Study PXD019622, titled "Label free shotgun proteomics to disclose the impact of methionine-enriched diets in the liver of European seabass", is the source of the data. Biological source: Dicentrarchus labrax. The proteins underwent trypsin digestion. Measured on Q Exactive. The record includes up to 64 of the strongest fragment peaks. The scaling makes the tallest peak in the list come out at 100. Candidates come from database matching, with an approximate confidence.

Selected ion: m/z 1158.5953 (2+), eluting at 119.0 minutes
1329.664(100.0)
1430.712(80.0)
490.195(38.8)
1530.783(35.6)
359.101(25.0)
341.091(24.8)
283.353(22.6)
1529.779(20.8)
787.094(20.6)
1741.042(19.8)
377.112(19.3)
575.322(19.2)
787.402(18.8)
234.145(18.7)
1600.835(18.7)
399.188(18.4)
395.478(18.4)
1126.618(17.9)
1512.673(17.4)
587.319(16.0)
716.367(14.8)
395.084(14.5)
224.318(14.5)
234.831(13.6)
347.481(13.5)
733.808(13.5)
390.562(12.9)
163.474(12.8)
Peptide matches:
* ESC(+57.02)LILAVTPANTDLANSDALK - good
Modifications: carbamidomethylation on C3
Formula: C98H166N26O36S
Explained intensity: 52%
Cleavages seen: 6 of 21
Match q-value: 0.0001
Order not shown by the fragments: E1-C3, P10-K22
Matched peaks:
1329.664: y13
1430.712: y14
490.195: b4
1530.783: y15 13C
359.101: b3-H2O
1529.779: y15
377.112: b3
787.402: b7
716.367: b6